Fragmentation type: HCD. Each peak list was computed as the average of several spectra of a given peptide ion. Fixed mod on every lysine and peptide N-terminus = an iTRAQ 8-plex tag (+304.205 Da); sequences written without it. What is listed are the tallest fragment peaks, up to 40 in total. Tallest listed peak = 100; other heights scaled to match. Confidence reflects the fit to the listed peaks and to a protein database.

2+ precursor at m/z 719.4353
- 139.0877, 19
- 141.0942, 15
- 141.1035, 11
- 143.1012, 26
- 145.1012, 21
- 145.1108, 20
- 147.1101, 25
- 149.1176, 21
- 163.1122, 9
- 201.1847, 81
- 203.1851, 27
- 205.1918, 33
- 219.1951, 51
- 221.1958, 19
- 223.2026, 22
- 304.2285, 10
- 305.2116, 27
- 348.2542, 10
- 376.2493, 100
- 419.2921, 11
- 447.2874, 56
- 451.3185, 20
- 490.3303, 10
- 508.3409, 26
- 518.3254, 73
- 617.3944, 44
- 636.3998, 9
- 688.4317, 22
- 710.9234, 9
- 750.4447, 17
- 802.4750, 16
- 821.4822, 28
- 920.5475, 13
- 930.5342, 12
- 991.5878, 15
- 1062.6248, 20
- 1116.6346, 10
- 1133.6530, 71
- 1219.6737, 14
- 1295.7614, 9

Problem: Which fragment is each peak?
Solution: tag ion = 305.2116, a1 = 348.2542, b1 = 376.2493, a2 = 419.2921, b2 = 447.2874, y1 = 451.3185, a3 = 490.3303, y2 = 508.3409, b3 = 518.3254, b4 = 617.3944, y3 = 636.3998, b5 = 688.4317, parent-NH3 2+ = 710.9234, y4 = 750.4447, b6 = 802.4750, y5 = 821.4822, y6 = 920.5475, b7 = 930.5342, y7 = 991.5878, y8 = 1062.6248

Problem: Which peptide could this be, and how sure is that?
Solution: AAAVANQGK
Confidence: 99%